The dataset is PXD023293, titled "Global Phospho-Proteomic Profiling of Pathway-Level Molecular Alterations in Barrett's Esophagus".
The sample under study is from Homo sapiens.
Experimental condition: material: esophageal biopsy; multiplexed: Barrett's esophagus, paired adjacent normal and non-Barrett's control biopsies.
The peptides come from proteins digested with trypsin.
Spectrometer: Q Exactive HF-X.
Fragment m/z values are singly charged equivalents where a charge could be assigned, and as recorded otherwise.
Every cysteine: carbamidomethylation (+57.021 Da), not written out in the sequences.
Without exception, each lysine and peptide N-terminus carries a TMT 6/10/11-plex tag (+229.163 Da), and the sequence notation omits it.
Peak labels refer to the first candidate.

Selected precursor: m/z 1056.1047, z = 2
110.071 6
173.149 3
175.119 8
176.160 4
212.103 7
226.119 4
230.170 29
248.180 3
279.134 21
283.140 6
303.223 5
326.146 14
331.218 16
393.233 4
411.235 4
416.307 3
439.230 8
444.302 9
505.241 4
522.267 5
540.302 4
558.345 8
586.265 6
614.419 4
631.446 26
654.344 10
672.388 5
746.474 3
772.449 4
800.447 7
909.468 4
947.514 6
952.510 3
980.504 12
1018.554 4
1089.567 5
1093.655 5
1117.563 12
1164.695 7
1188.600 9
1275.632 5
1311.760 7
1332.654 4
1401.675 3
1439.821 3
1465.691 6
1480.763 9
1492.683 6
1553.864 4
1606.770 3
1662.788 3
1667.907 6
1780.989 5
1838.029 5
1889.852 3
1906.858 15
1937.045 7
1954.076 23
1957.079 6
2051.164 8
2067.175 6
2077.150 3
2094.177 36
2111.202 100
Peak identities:
2111.202,precursor
230.170,tag ion
631.446,y3
331.218,b1
444.302,b2
1480.763,b11
175.119,y1
558.345,b3
800.447,b5
1164.695,y8
1311.760,y9
1667.907,y12
947.514,b6
1093.655,y7
1838.029,b12
1780.989,y13
303.223,a1
672.388,b4
614.419,y3-NH3
772.449,a5
1553.864,y11
1018.554,b7
1439.821,y10
416.307,a2
746.474,y4
Assignment: TLNNQFASFIDKVR
Match probability: 99%
Not ruled out: none in contention
Chemical formula: C90[13C]8H157N23[15N]2O26
Calculated mass: 2110.1941 Da
Matched intensity: 49%
Cleavages seen: 11 of 13
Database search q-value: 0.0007
Residues whose order the peaks leave open: S8-I10